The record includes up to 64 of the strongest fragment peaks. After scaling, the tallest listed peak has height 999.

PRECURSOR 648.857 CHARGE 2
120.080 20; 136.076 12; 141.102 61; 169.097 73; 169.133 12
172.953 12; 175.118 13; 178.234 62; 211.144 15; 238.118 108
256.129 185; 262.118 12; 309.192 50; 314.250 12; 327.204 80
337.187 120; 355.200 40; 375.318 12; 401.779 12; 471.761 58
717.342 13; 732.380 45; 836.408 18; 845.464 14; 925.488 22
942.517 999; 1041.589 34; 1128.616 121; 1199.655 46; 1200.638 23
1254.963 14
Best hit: PASVPIGQVWSR - 0.99
Explained intensity: 88% | Measured neutral mass: 1295.699 Da | Order taken from the database: G7-S11
Marked peaks:
ion	m/z
a2+	141.102
b2+	169.097
y1+	175.118
internal PI	211.144
b3-H2O+	238.118
b3+	256.129
a4+	327.204
b4-H2O+	337.187
b4+	355.200
y8++	471.761
y6+	732.380
y7+	845.464
y8-NH3+	925.488
y8+	942.517
y9+	1041.589
y10+	1128.616
y11+	1199.655

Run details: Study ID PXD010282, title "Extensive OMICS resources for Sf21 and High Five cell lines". Species listed for the study: Spodoptera frugiperda and Trichoplusia ni. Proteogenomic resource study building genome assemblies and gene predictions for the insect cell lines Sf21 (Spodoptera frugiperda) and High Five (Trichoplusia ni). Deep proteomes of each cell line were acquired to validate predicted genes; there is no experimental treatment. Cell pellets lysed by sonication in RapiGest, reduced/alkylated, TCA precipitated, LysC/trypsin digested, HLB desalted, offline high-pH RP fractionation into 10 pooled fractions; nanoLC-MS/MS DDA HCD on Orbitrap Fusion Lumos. Sample conditions: strain: High Five; material: cells; extract: tryptic peptides, high pH reversed-phase prefractionated; method: MaxQuant Andromeda peak list, HCD FTMS. For digestion, trypsin was used. Peaks come from MaxQuant's processed lists, in which most multiply charged fragments are given as 1+.